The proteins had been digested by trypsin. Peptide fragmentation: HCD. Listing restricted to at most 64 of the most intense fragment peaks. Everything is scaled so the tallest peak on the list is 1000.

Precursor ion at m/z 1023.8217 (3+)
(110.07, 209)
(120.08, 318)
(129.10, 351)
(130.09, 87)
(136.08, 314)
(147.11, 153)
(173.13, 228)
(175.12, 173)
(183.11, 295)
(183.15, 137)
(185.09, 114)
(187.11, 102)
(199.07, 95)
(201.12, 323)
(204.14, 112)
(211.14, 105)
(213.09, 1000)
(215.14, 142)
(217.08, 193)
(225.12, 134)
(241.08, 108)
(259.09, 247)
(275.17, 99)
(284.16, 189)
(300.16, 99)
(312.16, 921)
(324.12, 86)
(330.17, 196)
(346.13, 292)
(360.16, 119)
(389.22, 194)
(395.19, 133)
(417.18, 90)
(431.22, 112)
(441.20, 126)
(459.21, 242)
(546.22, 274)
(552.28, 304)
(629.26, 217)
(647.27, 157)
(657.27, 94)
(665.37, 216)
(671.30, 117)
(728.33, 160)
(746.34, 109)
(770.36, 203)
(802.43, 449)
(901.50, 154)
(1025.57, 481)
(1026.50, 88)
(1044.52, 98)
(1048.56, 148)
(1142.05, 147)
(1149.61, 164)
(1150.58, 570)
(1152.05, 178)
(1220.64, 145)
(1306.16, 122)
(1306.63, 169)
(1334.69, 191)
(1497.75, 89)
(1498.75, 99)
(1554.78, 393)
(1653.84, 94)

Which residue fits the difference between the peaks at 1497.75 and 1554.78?
Taking the difference yields 57.03, in agreement with glycine (G), residue mass 57.02.

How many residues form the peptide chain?
28 residues in total.

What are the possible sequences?
LSEEPDVPDFGETVGYNATFVHLYNAGK
Est. probability: 0.99

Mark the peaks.
110.07 (imm. H), 120.08 (imm. F), 129.10 (y1-H2O), 130.09 (y1-NH3), 136.08 (imm. Y), 147.11 (y1), 173.13 (a2), 183.11 (b2-H2O), 185.09 (internal-PD-CO), 187.11 (y2-NH3), 199.07 (internal-SE-H2O), 201.12 (b2), 204.14 (y2), 213.09 (internal-PD), 217.08 (internal-SE), 241.08 (internal-EE-H2O), 259.09 (internal-EE), 275.17 (y3), 312.16 (b3-H2O), 330.17 (b3), 346.13 (internal-SEE), 360.16 (internal-PDF), 389.22 (y4), 417.18 (internal-PDFG), 431.22 (a4), 441.20 (b4-H2O), 459.21 (b4), 546.22 (internal-PDFGE), 552.28 (y5), 647.27 (internal-PDFGET), 665.37 (y6), 671.30 (b6), 770.36 (b7), 802.43 (y7), 901.50 (y8), 1044.52 (y19²⁺), 1048.56 (y9), 1142.05 (y21-NH3²⁺), 1149.61 (y10), 1220.64 (y11), 1334.69 (y12), 1497.75 (y13), 1498.75 (y13 13C), 1554.78 (y14), 1653.84 (y15)

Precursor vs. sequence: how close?
Calc. m/z 1023.8207, error +1.0 ppm.

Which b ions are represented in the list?
b2, b3, b4, b6 and b7.

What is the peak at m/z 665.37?
The peak at m/z 665.37 is the ion y6, which here means the last 6 residues (LYNAGK), charge 1+.